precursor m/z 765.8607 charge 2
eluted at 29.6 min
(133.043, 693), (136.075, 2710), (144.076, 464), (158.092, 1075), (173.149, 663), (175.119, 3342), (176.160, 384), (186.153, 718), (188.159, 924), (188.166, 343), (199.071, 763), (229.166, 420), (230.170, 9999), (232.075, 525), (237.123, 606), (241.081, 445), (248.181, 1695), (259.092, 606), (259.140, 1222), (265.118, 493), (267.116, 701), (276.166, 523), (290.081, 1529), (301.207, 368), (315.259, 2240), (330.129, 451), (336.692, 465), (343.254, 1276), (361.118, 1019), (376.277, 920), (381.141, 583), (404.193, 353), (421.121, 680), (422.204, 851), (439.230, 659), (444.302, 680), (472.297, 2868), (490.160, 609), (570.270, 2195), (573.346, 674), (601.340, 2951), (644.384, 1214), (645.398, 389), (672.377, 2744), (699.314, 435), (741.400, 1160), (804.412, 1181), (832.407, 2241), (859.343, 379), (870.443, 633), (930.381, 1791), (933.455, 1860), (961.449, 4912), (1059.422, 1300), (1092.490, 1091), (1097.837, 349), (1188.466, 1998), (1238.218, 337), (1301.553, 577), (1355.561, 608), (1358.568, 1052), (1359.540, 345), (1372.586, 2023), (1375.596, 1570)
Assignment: (tmt)-IEEAC(cam)EMYTR (0.99)
Mods: a TMT 6/10/11-plex tag on the N-terminus and carbamidomethylation on C5 | Calculated mass: 1529.7057 Da | Matched intensity: 77% | Organism: Rattus norvegicus | Precursor neutral mass: 1529.707 Da | Residues the ladder does not order: none
Explained peaks: immonium C(cam) at 133.043, immonium Y at 136.075, y1-NH3 at 158.092, y1 at 175.119, whole tag at 230.170, int AC(cam) at 232.075, int YT-CO at 237.123, int EE-H2O at 241.081, int EE at 259.092, y2-NH3 at 259.140, int YT at 265.118, y2 at 276.166, int C(cam)E at 290.081, a1 at 315.259, int EEA at 330.129, b1 at 343.254, int EAC(cam) at 361.118, int C(cam)EM at 421.121, y3-NH3 at 422.204, y3 at 439.230, a2 at 444.302, b2 at 472.297, int EEAC(cam) at 490.160, y4 at 570.270, a3 at 573.346, b3 at 601.340, a4 at 644.384, b4 at 672.377, y5 at 699.314, a5 at 804.412, b5 at 832.407, y6 at 859.343, y7 at 930.381, a6 at 933.455, b6 at 961.449, y8 at 1059.422, b7 at 1092.490, y9 at 1188.466

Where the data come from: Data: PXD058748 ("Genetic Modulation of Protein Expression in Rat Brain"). The biological material was derived from Rattus norvegicus. Conditions of this sample: material: whole brain. Digestion protease: trypsin. The instrument in this experiment was Orbitrap Fusion; ions were fragmented by HCD.